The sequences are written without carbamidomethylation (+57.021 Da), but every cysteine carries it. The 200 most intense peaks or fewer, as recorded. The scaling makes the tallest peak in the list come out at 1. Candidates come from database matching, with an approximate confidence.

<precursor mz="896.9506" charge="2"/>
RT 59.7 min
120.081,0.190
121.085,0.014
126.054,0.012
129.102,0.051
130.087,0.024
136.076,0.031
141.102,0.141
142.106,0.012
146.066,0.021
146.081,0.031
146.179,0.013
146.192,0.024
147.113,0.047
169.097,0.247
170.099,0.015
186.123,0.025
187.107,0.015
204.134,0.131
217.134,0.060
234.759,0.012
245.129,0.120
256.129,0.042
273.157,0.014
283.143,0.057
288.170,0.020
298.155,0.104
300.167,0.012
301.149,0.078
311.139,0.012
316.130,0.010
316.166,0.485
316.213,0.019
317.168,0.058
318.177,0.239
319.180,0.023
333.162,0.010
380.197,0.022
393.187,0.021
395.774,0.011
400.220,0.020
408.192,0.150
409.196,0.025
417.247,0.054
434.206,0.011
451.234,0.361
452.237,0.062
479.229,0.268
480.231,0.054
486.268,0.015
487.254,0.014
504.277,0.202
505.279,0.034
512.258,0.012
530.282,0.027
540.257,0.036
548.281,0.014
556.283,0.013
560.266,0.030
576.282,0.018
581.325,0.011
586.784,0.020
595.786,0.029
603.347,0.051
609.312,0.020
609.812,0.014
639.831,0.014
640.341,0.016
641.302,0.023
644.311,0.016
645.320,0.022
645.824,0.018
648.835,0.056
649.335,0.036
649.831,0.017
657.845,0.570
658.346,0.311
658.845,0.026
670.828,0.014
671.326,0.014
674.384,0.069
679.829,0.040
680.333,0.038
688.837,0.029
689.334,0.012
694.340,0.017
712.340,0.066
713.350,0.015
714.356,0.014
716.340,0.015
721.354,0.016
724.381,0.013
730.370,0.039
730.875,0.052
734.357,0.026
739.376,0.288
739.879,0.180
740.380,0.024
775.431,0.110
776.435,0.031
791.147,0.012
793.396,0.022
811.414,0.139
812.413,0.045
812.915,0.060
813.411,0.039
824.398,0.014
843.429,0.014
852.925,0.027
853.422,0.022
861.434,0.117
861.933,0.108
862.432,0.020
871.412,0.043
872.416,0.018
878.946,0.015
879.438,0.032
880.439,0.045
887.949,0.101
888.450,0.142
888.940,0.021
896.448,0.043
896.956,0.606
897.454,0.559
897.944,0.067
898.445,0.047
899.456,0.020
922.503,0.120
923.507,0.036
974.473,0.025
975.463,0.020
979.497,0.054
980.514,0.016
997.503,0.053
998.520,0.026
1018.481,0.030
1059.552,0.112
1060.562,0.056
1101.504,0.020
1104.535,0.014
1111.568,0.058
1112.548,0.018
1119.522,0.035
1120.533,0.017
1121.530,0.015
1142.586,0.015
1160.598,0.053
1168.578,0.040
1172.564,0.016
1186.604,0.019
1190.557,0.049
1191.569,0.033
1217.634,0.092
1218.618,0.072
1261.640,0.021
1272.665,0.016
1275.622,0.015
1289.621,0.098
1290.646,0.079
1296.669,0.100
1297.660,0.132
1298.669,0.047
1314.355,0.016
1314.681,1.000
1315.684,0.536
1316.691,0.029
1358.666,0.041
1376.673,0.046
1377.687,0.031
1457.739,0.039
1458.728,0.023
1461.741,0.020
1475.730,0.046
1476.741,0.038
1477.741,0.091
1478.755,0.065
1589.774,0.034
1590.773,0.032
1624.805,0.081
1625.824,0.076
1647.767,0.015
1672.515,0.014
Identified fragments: {"147.11": "y1+", "204.13": "y2+", "318.18": "y3+", "417.25": "y4+", "504.28": "y5+", "603.35": "y6+", "674.38": "y7+", "775.43": "y8+", "922.50": "y9+", "1059.55": "y10+", "530.28": "y10++", "1160.60": "y11+", "1217.63": "y12+", "609.31": "y12++", "1314.68": "y13+", "657.85": "y13++", "1477.74": "y14+", "739.38": "y14++", "1624.81": "y15+", "812.92": "y15++", "861.43": "y16++", "169.10": "b2+", "316.17": "b3+", "479.23": "b4+", "576.28": "b5+", "734.36": "b7+", "871.41": "b8+", "1018.48": "b9+", "1119.52": "b10+", "560.27": "b10++", "1190.56": "b11+", "595.79": "b11++", "1289.62": "b12+", "645.32": "b12++", "1376.67": "b13+", "688.84": "b13++", "1475.73": "b14+", "1589.77": "b15+", "129.10": "y1-H2O+", "130.09": "y1-NH3+", "186.12": "y2-H2O+", "187.11": "y2-NH3+", "300.17": "y3-H2O+", "301.15": "y3-NH3+", "400.22": "y4-NH3+", "486.27": "y5-H2O+", "487.25": "y5-NH3+", "1142.59": "y11-H2O+", "1296.67": "y13-H2O+", "1297.66": "y13-NH3+", "648.84": "y13-H2O++", "730.37": "y14-H2O++", "852.93": "y16-NH3++", "298.16": "b3-H2O+", "716.34": "b7-H2O+", "1101.50": "b10-H2O+", "1172.56": "b11-H2O+", "586.78": "b11-H2O++", "1358.67": "b13-H2O+", "679.83": "b13-H2O++", "141.10": "a2+", "288.17": "a3+", "451.23": "a4+", "1261.64": "a12+", "887.95": "precursor-H2O++", "888.45": "precursor-NH3++", "896.96": "precursor++", "217.13": "internal PF-CO", "245.13": "internal PF", "256.13": "internal PGT", "283.14": "internal FY-CO", "311.14": "internal FY", "393.19": "internal PGTH", "408.19": "internal PFY", "540.26": "internal PGTHF", "641.30": "internal PGTHFT", "120.08": "imm(F)", "136.08": "imm(Y)", "121.09": "imm(F) iso1", "142.11": "a2+ iso1", "170.10": "b2+ iso1", "317.17": "b3+ iso1", "319.18": "y3+ iso1", "409.20": "internal PFY iso1", "452.24": "a4+ iso1", "480.23": "b4+ iso1", "505.28": "y5+ iso1", "609.81": "y12++ iso1", "645.82": "b12++ iso1", "649.34": "y13-H2O++ iso1", "649.83": "y13-H2O++ iso2", "658.35": "y13++ iso1", "658.85": "y13++ iso2", "680.33": "b13-H2O++ iso1", "689.33": "b13++ iso1", "730.88": "y14-H2O++ iso1", "739.88": "y14++ iso1", "740.38": "y14++ iso2", "776.44": "y8+ iso1", "813.41": "y15++ iso1", "853.42": "y16-NH3++ iso1", "861.93": "y16++ iso1", "862.43": "y16++ iso2", "872.42": "b8+ iso1", "897.45": "precursor++ iso1", "923.51": "y9+ iso1", "1060.56": "y10+ iso1", "1120.53": "b10+ iso1", "1121.53": "b10+ iso2", "1191.57": "b11+ iso1", "1298.67": "y13-NH3+ iso1", "1315.68": "y13+ iso1", "1316.69": "y13+ iso2", "1377.69": "b13+ iso1", "1476.74": "b14+ iso1", "1478.76": "y14+ iso1", "1590.77": "b15+ iso1"}
Top candidate: APFYPGTHFTAVSVNGK, 99%
Modified residues: none
Molecular formula: C84H121N21O23
Matched intensity: 86%
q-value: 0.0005
Organism: Aspergillus oryzae
Cleavage: one end was not made by the enzyme
Stretches of unproven order: none

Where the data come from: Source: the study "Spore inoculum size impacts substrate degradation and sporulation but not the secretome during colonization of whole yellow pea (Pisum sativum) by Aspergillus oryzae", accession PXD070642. Species listed for the study: Lathyrus oleraceus and Aspergillus oryzae RIB40. Experimental condition: material: aqueous extract of colonized pea; time: 7 days; medium: whole yellow pea (solid-state fermentation). Digestion protease: trypsin. Which instrument? Orbitrap Exploris 480.